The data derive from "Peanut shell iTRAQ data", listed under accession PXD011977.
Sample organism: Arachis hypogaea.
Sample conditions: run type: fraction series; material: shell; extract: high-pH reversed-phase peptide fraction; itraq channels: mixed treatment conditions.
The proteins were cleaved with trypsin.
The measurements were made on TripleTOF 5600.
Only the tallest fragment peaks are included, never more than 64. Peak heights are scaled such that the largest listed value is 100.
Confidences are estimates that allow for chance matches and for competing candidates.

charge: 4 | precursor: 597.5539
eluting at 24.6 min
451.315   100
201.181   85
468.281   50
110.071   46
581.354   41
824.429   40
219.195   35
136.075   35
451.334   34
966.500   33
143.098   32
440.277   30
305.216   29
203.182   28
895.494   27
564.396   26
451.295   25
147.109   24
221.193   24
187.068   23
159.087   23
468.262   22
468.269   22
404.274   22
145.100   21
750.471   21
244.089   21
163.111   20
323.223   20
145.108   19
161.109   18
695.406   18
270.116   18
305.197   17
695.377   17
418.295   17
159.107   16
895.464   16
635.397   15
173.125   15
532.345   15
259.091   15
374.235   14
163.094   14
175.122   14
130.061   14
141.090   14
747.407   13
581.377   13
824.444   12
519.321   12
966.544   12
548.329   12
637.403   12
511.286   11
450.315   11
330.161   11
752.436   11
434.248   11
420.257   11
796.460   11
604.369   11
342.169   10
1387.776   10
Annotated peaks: [(136.075, "imm Y"), (440.277, "a1"), (451.315, "y1"), (468.281, "b1"), (564.396, "y2"), (581.354, "b2"), (695.406, "b3"), (750.471, "y4"), (824.444, "b4"), (895.494, "b5")]
Proposed peptide: [+304.2054]-YLNEAALGEENEDAIK[+304.2054] 0.99
Modified residues: an iTRAQ 8-plex tag on the N-terminus and an iTRAQ 8-plex tag on K16 | Chemical formula: C90[13C]14H167N25[15N]2O36 | Calculated mass: 2386.2477 Da | Explained intensity: 25% | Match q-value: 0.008